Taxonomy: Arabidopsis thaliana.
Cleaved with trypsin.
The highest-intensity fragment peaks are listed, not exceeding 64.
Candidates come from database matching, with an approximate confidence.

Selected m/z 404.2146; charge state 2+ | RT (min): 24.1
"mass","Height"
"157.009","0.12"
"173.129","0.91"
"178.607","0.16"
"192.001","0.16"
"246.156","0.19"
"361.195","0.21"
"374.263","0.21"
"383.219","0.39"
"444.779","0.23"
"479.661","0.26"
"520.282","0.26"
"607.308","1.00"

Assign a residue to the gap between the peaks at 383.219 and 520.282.
The gap comes to 137.063. The residue that fits is histidine (H), residue mass 137.059.

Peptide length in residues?
It has 7 residues.

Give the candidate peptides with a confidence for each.
SISHHAR, firm

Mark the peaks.
mz,ion
173.129,a2
246.156,y2
383.219,y3
520.282,y4
607.308,y5